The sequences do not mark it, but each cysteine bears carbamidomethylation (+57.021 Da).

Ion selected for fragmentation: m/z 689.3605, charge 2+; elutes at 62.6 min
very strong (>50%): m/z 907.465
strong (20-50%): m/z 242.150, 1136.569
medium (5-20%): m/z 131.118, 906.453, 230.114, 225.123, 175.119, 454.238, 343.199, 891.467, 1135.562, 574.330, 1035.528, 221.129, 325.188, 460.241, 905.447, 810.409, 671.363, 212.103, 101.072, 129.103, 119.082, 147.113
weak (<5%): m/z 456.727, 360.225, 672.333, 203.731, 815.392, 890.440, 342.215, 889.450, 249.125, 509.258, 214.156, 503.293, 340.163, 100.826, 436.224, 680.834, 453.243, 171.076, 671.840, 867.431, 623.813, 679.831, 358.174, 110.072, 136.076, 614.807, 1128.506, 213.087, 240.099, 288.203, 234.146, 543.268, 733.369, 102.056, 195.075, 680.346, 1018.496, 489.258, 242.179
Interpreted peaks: 101.07 Imm-Q, 136.08 Imm-Y, 171.08 int(P(ox)G), 175.12 y1, 212.10 int(QT-H2O), 214.16 a2, 225.12 b2-NH3, 230.11 int(QT), 242.15 b2, 288.20 y2, 325.19 b3-H2O, 340.16 int(QTQ-H2O), 343.20 b3, 358.17 int(QTQ), 453.24 b4-H2O, 454.24 y8++, 503.29 y4, 509.26 y9-H2O++, 574.33 y5, 623.81 y11-H2O++, 680.35 prec-H2O++, 889.45 y8-H2O, 890.44 y8-NH3, 907.47 y8, 1018.50 y9-NH3, 1035.53 y9, 1136.57 y10
Putative IDs: {"IQTQP(ox)GYANTLR": "30%"}
Observed mass: 1376.706 Da

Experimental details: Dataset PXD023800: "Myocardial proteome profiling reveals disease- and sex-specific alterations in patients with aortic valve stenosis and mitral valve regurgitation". Taxonomy: Homo sapiens. SDS lysis, bead homogenisation, SP3 clean-up, trypsin/LysC digestion, StageTips; pooled peptide reference; nanoLC C18 200-min gradient; Q Exactive HF-X Top20 DDA (reference) or Orbitrap Fusion (individual samples); label-free. Sample details: run type: pooled QC; method: Q Exactive HF-X, label-free data-dependent acquisition, unfractionated. Proteins were subjected to digestion with trypsin. Fragmentation type: HCD.